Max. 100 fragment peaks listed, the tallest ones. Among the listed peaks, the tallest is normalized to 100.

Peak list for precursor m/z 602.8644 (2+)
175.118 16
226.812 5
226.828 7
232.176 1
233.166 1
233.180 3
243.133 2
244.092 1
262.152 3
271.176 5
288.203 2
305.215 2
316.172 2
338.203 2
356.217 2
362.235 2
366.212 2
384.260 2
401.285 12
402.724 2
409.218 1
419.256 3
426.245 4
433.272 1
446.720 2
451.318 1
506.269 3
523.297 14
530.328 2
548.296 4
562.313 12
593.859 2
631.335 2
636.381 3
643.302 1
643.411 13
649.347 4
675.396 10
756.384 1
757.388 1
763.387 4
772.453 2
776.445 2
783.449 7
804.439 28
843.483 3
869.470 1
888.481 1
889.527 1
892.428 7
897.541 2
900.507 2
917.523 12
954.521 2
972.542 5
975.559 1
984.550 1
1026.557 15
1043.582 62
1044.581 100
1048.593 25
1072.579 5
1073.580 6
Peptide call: (tmtpro)-GAELELLR
Match confidence: 0.99
Modifications: a TMTpro tag on the N-terminus | Elemental formula: C47[13C]7H94N12[15N]2O16 | Monoisotopic mass: 1203.7148 Da | Matched intensity: 29% | Observed mass: 1203.714 Da | Residues whose order the peaks leave open: none
Identified fragments:
| m/z | ion |
|---|---|
| 175.118 | y1 |
| 271.176 | y2-NH3 |
| 288.203 | y2 |
| 305.215 | whole tag |
| 338.203 | int LEL-H2O |
| 356.217 | int LEL |
| 362.235 | b1 |
| 384.260 | y3-NH3 |
| 401.285 | y3 |
| 433.272 | b2 |
| 530.328 | y4 |
| 562.313 | b3 |
| 593.859 | prec-H2O++ |
| 643.411 | y5 |
| 675.396 | b4 |
| 772.453 | y6 |
| 776.445 | a5 |
| 804.439 | b5 |
| 843.483 | y7 |
| 889.527 | a6 |
| 917.523 | b6 |

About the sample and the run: Digestion: trypsin. MS instrument: Orbitrap Fusion Lumos.